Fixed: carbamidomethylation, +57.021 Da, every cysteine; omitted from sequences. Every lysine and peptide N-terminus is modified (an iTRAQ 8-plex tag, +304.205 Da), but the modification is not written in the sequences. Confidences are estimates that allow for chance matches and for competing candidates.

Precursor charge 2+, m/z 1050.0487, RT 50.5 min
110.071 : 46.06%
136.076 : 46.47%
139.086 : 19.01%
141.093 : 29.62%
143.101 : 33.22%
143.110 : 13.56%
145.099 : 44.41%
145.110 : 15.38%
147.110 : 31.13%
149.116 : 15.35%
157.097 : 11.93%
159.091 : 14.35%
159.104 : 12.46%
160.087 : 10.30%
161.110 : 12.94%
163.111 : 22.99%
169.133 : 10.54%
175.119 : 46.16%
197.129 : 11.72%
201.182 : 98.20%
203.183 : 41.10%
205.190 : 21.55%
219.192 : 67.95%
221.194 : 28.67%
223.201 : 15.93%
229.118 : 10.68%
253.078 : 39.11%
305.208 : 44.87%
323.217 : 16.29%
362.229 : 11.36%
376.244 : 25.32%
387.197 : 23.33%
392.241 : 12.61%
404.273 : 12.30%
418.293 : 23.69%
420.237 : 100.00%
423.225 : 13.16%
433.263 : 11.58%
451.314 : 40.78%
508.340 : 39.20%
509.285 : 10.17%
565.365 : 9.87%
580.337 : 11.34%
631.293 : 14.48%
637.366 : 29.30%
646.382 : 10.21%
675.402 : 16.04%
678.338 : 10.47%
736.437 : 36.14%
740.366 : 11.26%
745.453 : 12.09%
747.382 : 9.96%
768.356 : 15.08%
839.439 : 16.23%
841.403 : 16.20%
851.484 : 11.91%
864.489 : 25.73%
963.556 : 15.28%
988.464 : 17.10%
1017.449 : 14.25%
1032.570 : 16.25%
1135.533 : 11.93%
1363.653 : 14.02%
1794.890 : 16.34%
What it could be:
- N[+0.9840]SGNYFFLDVEGK, probability 98%
Mods: deamidation on N1; Elemental formula: C82[13C]14H143N21[15N]2O29; Calculated mass: 2098.0832 Da; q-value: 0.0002; Species: Penaeus vannamei
Ions assigned: {"y1 +K": 451.31, "y2 +G": 508.34, "y4 +VE": 736.44, "y5 +D": 851.48, "b1 +N[+0.9840]": 420.24, "b4 +SGN": 678.34, "b5 +Y": 841.40, "b6 +F": 988.46, "b7 +F": 1135.53, "b9 +LD": 1363.65, "a1": 392.24, "immonium Y": 136.08}

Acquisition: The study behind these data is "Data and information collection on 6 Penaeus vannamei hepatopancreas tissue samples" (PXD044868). Species of origin: Penaeus vannamei. Conditions of this sample: material: hepatopancreas; treatment: white spot syndrome virus infection; time: 12 h post infection. enzyme=trypsin. Recorded on Q Exactive HF.